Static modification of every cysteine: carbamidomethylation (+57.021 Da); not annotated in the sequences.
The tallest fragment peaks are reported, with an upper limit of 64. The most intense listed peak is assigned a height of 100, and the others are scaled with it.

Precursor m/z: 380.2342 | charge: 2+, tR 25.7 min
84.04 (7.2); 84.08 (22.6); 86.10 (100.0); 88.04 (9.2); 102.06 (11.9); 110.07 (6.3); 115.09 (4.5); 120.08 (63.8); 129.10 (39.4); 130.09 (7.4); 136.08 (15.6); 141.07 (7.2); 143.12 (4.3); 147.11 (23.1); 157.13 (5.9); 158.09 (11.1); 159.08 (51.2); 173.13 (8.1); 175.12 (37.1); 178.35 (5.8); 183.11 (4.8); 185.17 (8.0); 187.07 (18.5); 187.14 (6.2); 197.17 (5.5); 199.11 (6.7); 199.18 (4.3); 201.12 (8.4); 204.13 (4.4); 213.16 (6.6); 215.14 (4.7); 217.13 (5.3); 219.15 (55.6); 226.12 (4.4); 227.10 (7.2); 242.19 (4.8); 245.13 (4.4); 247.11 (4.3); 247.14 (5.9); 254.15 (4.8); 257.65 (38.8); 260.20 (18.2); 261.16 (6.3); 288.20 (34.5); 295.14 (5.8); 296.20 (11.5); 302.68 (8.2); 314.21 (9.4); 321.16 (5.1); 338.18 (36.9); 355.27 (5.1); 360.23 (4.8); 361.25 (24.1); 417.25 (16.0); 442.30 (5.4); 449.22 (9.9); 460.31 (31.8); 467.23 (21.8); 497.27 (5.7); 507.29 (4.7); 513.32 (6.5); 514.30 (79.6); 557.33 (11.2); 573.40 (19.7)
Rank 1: DAIVTLK
Confidence in the match: 98%
Mods: none; Elemental formula: C34H62N8O11; Mass error: +0.1 ppm; Bonds covered: 5 of 6; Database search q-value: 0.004; Neutral mass: 758.454 Da; Order not shown by the fragments: D1-A2
Matched peaks: 84.08 immonium K-17, 86.10 immonium L/I, 88.04 a1, 129.10 y1-18, 130.09 y1-17, 147.11 y1, 159.08 a2, 187.07 b2, 242.19 y2-18, 260.20 y2, 314.21 y6-17^2, 361.25 y3, 442.30 y4-18, 460.31 y4, 573.40 y5
Looks chimeric with: GVPFVGGK [z=2] - 204.13 y2, 254.15 b3, 261.16 y3, 360.23 y4, 507.29 y5

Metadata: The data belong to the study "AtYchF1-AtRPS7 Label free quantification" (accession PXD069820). Species: Arabidopsis thaliana. Label-free proteomics of Arabidopsis seedlings overexpressing AtYchF1 or AtRPS7 in their respective knockdown mutant backgrounds. Lines expressing interaction-deficient mutant forms are included to assess the functional significance of the YchF1–RPS7 interaction, with Columbia wild type as a control. Protease used: trypsin. Fragmentation was carried out by HCD, with Orbitrap Fusion Lumos as the instrument.